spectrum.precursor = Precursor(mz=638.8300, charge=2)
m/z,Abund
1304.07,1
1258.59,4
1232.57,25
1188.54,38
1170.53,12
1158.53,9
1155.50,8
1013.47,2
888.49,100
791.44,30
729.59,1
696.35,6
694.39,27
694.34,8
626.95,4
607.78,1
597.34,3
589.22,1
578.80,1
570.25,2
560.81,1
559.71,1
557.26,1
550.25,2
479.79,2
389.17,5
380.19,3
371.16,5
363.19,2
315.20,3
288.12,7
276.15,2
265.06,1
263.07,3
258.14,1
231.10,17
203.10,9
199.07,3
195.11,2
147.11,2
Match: TEGTPPPPGQPAK
Posterior probability: 0.99
Mods: none | Chemical formula: C56H89N15O19 | Share of listed intensity explained: 60% | Bonds covered: 8 of 12 | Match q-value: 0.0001 | Source protein: HECT domain E3 ubiquitin protein ligase 4 (Hectd4, E9Q2E4) | Position in protein: 2500-2512 | Observed mass: 1275.645 Da | Stretches of unproven order: T1-E2, P8-Q10, P11-A12
Peak labels:
- 147.11: y1
- 195.11: int PP
- 203.10: a2
- 231.10: b2
- 288.12: b3
- 315.20: y3
- 371.16: b4-H2O
- 380.19: int PPGQ
- 389.17: b4
- 597.34: y6
- 694.39: y7
- 791.44: y8
- 888.49: y9

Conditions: The sample was taken from Mus musculus. Desthiobiotinylated in vitro transcribed RNA probes on streptavidin beads incubated with differentiated CAD or N2a cell lysate; eluates TCA-precipitated, microwave-assisted trypsin digestion; nanoAcquity UPLC with Q Exactive, HCD; MaxQuant label-free. Sample details: material: RNA pull-down eluate from differentiated neuronal cell lysate; extract: desthiobiotinylated RNA affinity purification. Digested with trypsin. Data acquired on Q Exactive HF. Where isotope peaks gave a fragment's charge, it was converted to its singly charged m/z.